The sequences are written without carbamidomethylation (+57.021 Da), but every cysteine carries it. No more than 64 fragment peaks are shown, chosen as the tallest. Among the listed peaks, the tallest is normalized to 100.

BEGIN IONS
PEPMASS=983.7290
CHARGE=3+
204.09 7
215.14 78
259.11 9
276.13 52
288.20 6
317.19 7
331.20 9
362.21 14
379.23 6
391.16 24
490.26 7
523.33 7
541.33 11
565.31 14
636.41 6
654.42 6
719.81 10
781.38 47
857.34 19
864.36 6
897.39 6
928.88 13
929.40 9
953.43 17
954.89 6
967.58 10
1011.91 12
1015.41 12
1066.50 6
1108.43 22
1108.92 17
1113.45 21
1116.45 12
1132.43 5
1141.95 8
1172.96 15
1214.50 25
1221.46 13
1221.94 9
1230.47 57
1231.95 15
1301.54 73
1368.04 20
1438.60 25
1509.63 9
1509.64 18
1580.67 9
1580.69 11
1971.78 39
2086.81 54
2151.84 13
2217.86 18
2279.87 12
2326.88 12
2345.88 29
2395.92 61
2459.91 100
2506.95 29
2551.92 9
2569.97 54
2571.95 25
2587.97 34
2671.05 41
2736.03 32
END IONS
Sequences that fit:
#1 TLFQDEEDDEM(ox)AAHSTCGDSEYNLR 99%
Chemical formula: C119H177N33O51S2
Theoretical neutral mass: 2948.1713 Da
Intensity explained: 72%
Backbone bonds with an ion: 19 of 24
From protein: Lamin A (lmna, B3DKC5)
Measured neutral mass: 2948.165 Da
Residues the ladder does not order: T1-L2, G18-D19, S20-E21, Y22-N23, L24-R25
Peak annotations: 215.14: b2, 276.13: int FQ, 288.20: y2, 362.21: b3, 391.16: int FQD, 490.26: b4, 565.31: y4, 719.81: y12++, 781.38: y6, 864.36: y15++, 928.88: y16++, 953.43: y8, 1108.43: y19++, 1113.45: y9, 1172.96: y20++, 1214.50: y10, 1221.46: y21-H2O++, 1221.94: y21-NH3++, 1230.47: y21++, 1301.54: y11, 1368.04: y23++, 1438.60: y12, 1509.64: y13, 1580.67: y14, 1971.78: y17, 2086.81: y18, 2326.88: y20-H2O, 2395.92: y21-CH4SO, 2459.91: y21, 2569.97: y22-H2O, 2587.97: y22, 2671.05: y23-CH4SO

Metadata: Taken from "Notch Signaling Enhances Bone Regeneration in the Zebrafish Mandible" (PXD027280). Sample: Danio rerio. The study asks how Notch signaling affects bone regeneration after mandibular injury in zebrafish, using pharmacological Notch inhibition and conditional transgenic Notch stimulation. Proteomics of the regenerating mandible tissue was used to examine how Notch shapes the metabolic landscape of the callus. Experimental condition: material: regenerating mandible tissue. For digestion, trypsin was used. Instrument for these spectra: Q Exactive HF. Peaks come from MaxQuant's processed lists, in which most multiply charged fragments are given as 1+.